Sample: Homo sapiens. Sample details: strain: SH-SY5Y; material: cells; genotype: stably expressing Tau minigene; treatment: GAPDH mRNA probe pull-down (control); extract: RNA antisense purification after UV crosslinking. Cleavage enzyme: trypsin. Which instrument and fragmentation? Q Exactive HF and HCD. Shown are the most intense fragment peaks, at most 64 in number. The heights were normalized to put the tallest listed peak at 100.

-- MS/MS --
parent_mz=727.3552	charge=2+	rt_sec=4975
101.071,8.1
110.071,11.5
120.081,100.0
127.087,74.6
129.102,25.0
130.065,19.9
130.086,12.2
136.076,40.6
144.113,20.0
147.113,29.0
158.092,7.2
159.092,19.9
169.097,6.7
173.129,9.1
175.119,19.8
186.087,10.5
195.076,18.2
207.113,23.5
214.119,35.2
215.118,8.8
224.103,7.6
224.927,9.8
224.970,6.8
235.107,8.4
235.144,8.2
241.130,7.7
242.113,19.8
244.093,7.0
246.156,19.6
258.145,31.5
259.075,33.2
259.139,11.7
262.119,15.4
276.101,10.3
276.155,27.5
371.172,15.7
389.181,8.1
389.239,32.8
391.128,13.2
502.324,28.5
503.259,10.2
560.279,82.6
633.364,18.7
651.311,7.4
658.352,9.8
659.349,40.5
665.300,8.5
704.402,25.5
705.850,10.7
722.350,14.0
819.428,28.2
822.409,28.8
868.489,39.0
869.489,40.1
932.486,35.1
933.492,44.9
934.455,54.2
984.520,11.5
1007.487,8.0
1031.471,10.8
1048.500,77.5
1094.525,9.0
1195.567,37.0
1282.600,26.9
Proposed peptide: K[Carbamyl]SFNDDAMLIEK (0.85)
Mods: carbamylation on K1
Elemental formula: C62H100N16O22S
Share of listed intensity explained: 45%
Backbone bonds with an ion: 11 of 11
Source protein: Methylcrotonoyl-CoA carboxylase subunit alpha, mitochondrial (MCCC1, Q96RQ3)
Position in protein: 237-248
Organism: Homo sapiens
Measured neutral mass: 1452.696 Da
Order not fixed by the main ion series: none
Peak annotations:
120.081 Imm-F
129.102 y1-H2O
130.086 y1-NH3
144.113 a1
147.113 y1
207.113 internal-SF-CO
235.107 internal-SF
241.130 b2-H2O
242.113 b2-NH3
258.145 y2-H2O
259.139 b2
262.119 internal-FN
276.155 y2
389.181 b3-NH3
389.239 y3
502.324 y4
633.364 y5
704.402 y6
819.428 y7
934.455 y8
1031.471 y9-NH3
1048.500 y9
1195.567 y10
1282.600 y11